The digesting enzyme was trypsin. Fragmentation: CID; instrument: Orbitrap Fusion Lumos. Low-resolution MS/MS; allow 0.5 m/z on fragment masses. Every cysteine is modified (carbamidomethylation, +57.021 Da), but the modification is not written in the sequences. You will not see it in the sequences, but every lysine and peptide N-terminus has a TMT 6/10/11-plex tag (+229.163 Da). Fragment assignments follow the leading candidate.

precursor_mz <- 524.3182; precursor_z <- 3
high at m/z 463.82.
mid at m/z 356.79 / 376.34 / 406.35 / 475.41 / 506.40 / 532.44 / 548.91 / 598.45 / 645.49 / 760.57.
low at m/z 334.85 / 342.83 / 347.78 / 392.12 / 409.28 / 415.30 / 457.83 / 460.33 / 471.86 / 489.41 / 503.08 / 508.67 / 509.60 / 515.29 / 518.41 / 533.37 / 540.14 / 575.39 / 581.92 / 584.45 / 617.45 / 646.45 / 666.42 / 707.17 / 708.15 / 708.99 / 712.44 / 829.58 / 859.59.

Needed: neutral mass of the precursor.
1569.933 Da [(m/z − 1.00728) × 3].

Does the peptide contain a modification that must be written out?
None.

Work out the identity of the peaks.
376.34 [y1] | 475.41 [y2] | 532.44 [y3] | 645.49 [y4] | 760.57 [y5] | 859.59 [y6] | 575.39 [b3] | 712.44 [b4] | 356.79 [b4²⁺] | 406.35 [b5²⁺] | 463.82 [b6²⁺] | 548.91 [b8²⁺] | 598.45 [b9²⁺] | 518.41 [parent-H2O³⁺] | 533.37 [y3 13C] | 646.45 [y4 13C]

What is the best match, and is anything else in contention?
LMTHVDLGVK
Certainty: confident, 99%

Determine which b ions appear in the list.
b3, b4, b5, b6, b8 and b9.

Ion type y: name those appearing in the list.
y1, y2, y3, y4, y5 and y6.

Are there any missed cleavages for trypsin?
The peptide contains none.

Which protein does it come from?
Chaperone Ric-8B (RIC8B, Q9NVN3), residues 412 to 421.